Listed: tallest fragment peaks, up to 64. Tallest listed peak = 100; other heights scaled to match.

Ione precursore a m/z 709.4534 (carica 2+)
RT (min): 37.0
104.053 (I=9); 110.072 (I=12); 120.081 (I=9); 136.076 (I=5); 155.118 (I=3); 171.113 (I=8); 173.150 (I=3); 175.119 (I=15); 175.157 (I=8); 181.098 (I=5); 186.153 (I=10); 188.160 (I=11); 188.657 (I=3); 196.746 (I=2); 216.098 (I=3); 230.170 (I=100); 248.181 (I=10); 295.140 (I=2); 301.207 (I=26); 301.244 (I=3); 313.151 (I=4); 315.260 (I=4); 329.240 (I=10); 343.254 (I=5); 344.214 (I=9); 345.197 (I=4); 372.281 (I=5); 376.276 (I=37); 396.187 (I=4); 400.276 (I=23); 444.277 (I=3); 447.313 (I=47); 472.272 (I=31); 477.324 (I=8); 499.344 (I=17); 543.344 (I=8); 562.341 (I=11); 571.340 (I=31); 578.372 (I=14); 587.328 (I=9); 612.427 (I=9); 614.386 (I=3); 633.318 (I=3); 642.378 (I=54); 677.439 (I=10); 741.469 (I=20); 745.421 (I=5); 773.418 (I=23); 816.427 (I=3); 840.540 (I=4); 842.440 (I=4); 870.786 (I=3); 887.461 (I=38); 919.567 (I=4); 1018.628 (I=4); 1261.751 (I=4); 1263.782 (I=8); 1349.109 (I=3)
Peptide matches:
1) [+229.1629]-AVVLEVTTK[+229.1629] [99%]
PTMs: a TMT 6/10/11-plex tag on the N-terminus and a TMT 6/10/11-plex tag on K9
Backbone bonds with an ion: 8 of 8
Protein: Tudor domain-containing protein 1 (tdrd1, Q58EK5)
Location: 945-953
Neutral mass: 1416.892 Da
Peaks accounted for: 230.170 (cleaved tag) | 376.276 (y1) | 301.207 (b1) | 400.276 (b2) | 741.469 (b5) | 499.344 (b3) | 578.372 (y3) | 677.439 (y4) | 612.427 (b4) | 477.324 (y2) | 372.281 (a2) | 840.540 (b6) | 919.567 (y6) | 1018.628 (y7)

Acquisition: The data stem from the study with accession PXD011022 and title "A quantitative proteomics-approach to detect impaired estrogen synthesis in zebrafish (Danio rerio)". Material from Danio rerio was analysed. Tissue homogenized in urea/thiourea/CHAPS/TEAB; TCEP reduction, iodoacetamide alkylation, overnight trypsin digestion; TMT-6plex labelling and pooling; nanoLC gradient 5–95% acetonitrile, data-dependent acquisition on Q Exactive. Recorded for this sample: material: testis; time: 21 days exposure. Proteolysis: trypsin. Measured on Q Exactive.